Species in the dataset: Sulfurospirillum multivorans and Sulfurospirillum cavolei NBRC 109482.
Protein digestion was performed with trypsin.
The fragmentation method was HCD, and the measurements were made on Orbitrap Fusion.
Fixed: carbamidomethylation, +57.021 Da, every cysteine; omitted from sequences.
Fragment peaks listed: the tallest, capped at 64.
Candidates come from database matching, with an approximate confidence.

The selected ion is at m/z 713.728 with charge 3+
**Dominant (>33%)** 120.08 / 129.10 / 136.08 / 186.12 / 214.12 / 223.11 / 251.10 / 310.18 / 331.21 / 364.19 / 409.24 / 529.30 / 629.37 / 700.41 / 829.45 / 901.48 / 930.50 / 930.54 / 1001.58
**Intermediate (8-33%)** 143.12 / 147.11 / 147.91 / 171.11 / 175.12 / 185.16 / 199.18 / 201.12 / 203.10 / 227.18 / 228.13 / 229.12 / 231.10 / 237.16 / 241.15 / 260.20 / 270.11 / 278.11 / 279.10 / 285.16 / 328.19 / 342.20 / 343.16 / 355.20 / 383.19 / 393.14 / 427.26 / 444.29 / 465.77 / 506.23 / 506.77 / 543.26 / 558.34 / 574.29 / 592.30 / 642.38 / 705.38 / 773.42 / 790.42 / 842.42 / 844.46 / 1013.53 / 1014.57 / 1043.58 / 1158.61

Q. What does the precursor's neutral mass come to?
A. Using (m/z − 1.00728) × 3, the mass is 2138.162 Da.

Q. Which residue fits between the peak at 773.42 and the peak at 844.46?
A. The residue matching the gap of 71.04 is alanine (A), residue mass 71.04.

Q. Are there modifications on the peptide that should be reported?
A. Nope.

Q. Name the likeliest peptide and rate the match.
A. NVAAGQMVAVALIGAMLPGDLK
Probability: 99%
Other possibilities: n/a

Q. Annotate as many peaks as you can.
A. 129.10 = y1-H2O; 147.11 = y1; 186.12 = a2; 214.12 = b2; 260.20 = y2; 285.16 = b3; 529.30 = y5; 642.38 = y6; 773.42 = y7; 842.42 = b9; 844.46 = y8; 901.48 = y9; 1014.57 = y10
Probably mixed in: SYLIDLNYDITEAANIGVR [z=3] - 175.12 = y1; 251.10 = b2; 331.21 = y3; 364.19 = b3; 444.29 = y4; 558.34 = y5; 592.30 = b5; 629.37 = y6; 700.41 = y7; 705.38 = b6; 829.45 = y8; 930.50 = y9; 1043.58 = y10; 1158.61 = y11